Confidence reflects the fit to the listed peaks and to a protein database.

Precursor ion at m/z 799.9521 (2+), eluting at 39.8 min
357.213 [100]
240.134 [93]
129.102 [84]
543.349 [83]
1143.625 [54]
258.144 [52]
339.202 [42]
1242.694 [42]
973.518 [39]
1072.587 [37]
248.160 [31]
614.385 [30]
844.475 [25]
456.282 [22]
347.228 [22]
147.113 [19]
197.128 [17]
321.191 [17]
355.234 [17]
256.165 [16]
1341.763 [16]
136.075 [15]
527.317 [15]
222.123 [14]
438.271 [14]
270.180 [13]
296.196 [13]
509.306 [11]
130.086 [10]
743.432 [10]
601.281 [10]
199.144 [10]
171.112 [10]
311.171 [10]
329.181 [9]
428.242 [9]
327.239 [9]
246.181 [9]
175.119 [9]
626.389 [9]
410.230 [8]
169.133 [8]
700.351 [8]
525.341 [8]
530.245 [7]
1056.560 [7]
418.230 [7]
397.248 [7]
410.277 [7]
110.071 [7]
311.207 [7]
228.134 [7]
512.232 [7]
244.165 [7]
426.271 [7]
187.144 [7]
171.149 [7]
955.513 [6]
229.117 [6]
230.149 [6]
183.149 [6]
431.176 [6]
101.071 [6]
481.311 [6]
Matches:
1. EKVVAVETEAPVVTK, probability 0.99
Formula: C71H123N17O24
Theoretical neutral mass: 1597.8927 Da
Precursor error: -1.9 ppm
Intensity explained: 80%
Bonds covered: 12 of 14
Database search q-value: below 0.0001
Protein: Aluminum tubes, isoform G (alt, Q960Y8)
Neutral mass: 1597.890 Da
Order not shown by the fragments: E1-K2, P11-V12
Ions assigned: [(129.102, "y1-H2O"), (130.086, "y1-NH3"), (147.113, "y1"), (169.133, "int. PV-CO"), (171.112, "int. VA"), (171.149, "int. VV-CO"), (197.128, "int. PV"), (199.144, "int. VV"), (229.117, "int. VE"), (230.149, "a2"), (240.134, "b2-H2O"), (248.160, "y2"), (258.144, "b2"), (270.180, "int. VVA"), (296.196, "int. PVV"), (327.239, "int. KVV"), (339.202, "b3-H2O"), (347.228, "y3"), (357.213, "b3"), (431.176, "int. ETEA"), (438.271, "b4-H2O"), (456.282, "b4"), (509.306, "b5-H2O"), (525.341, "y5-H2O"), (527.317, "b5"), (543.349, "y5"), (614.385, "y6"), (626.389, "b6"), (743.432, "y7"), (844.475, "y8"), (955.513, "y9-H2O"), (973.518, "y9"), (1056.560, "b10"), (1072.587, "y10"), (1143.625, "y11"), (1242.694, "y12"), (1341.763, "y13")]

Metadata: The sample was prepared from Drosophila melanogaster. The digest was prepared with trypsin. Recorded with HCD fragmentation (instrument: Q Exactive).